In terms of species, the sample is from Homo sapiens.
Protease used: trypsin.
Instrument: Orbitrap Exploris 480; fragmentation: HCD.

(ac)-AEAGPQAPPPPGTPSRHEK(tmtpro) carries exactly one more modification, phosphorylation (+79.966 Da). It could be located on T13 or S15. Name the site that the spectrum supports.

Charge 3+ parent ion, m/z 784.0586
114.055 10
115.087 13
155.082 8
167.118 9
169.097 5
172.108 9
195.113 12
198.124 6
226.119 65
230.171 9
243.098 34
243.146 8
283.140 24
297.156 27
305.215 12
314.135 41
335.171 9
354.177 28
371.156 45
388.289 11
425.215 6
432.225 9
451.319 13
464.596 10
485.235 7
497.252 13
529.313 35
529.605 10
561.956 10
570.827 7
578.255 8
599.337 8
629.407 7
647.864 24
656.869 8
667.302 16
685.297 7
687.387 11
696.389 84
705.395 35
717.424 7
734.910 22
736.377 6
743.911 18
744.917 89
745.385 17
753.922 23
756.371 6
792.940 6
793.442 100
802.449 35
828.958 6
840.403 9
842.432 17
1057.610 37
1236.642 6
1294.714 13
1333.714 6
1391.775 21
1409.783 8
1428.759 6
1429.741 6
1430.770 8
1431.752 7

Modification at T13 explains y6++ at 529.313 and y6 at 1057.610; modification at S15 does not. Assigned site T13: (ac)-AEAGPQAPPPPGT(ph)PSRHEK(tmtpro).

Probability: 99%
Ion assignments: 451.32 y1; 717.42 y3; 1057.61 y6; 529.31 y6++; 745.39 y10++; 842.43 y12++; 114.06 b1; 243.10 b2; 314.14 b3; 371.16 b4; 667.30 b7; 570.83 y7-H3PO4++; 599.34 y8-H3PO4++; 1294.71 y9-H3PO4; 647.86 y9-H3PO4++; 1391.78 y10-H3PO4; 696.39 y10-H3PO4++; 736.38 y10-H2O++; 744.92 y11-H3PO4++; 793.44 y12-H3PO4++; 828.96 y13-H3PO4++; 578.26 b6-H2O; 155.08 internal GP; 167.12 internal PP-CO; 169.10 internal AP; 195.11 internal PP; 198.12 internal PQ-CO; 226.12 internal PQ; 283.14 internal GPQ; 297.16 internal PQA; 354.18 internal AGPQ; 305.22 cleaved tag